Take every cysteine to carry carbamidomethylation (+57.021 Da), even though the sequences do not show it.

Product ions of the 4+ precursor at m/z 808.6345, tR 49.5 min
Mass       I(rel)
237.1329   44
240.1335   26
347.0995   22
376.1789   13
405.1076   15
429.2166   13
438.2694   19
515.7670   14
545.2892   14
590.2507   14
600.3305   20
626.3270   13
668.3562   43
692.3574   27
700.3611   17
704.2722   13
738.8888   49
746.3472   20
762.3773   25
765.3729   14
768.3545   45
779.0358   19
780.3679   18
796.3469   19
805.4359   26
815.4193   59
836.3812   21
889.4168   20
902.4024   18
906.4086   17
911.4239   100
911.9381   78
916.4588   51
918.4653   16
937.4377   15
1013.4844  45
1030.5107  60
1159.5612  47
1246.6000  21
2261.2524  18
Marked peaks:
240.1335	b2-H2O
347.0995	int CAD
438.2694	y3
515.7670	y8++
545.2892	b5
668.3562	y5
692.3574	b6
805.4359	b7
815.4193	y6
911.4239	b16++
916.4588	y7
1013.4844	y8-NH3
1030.5107	y8
1159.5612	y9
1246.6000	y10
Best hit: KELSSFIDKGQELCADYSENTFTEYKK isolated at M+1, 70% or KELSSFIDKGQ[+0.9840]ELCADYSENTFTEYKK, 15%
Protein match: Vitamin D-binding protein (GC, P02774); Location: 394-420; Taxon: Homo sapiens

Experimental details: In terms of species, the sample is from Homo sapiens. The digest was prepared with trypsin. Spectra were acquired by HCD fragmentation.